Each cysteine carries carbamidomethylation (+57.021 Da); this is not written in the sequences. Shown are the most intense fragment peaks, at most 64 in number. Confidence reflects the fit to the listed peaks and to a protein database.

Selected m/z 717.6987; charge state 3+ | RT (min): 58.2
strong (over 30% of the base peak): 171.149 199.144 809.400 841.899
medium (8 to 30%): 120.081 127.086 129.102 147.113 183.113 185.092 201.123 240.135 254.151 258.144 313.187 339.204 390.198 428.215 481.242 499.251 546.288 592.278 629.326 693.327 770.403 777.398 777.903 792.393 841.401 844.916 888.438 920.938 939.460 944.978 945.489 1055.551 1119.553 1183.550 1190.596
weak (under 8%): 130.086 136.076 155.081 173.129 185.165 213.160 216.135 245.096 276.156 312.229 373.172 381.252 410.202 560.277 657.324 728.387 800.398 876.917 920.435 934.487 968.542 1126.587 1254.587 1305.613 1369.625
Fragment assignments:
120.081	Imm-F
129.102	y1-H2O
130.086	y1-NH3
147.113	y1
171.149	a2
173.129	internal IS-CO
183.113	internal IS-H2O
185.092	internal PS
185.165	internal VI-CO
199.144	b2
201.123	internal IS
213.160	internal VI
216.135	internal SK
245.096	internal PM[Oxidation]
258.144	y2-H2O
276.156	y2
312.229	b3
313.187	internal PSK
373.172	y3-NH3
381.252	b4-H2O
390.198	y3
428.215	internal PSKD
499.251	internal PSKDA
546.288	y5
560.277	y10-CH4SO^2
592.278	y10^2
629.326	y6-CH4SO
693.327	y6
792.393	y7
809.400	y15-CH4SO^2
841.401	y15^2
841.899	y15^2 iso1
844.916	y16-CH4SO^2
876.917	y16^2
888.438	y17-CH4SO^2
920.435	y17^2
939.460	y8
968.542	b10
1119.553	y10-CH4SO
1183.550	y10
1190.596	y11-CH4SO
1254.587	y11
1305.613	y12-CH4SO
1369.625	y12
Top candidate: VVISAPSKDAPM[Oxidation]FVM[Oxidation]GVNEK
Assignment confidence: 99%
Elemental formula: C94H155N23O30S2
Error: -0.4 ppm
Stretches of unproven order: P6-K8, P11-M12, G16-V17

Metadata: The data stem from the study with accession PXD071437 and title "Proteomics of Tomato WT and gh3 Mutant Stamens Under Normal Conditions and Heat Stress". Derived from Solanum lycopersicum. Experimental condition: strain: Micro-Tom; material: stamens from 10 mm floral buds. The peptides come from proteins digested with trypsin. MS instrument: Q Exactive.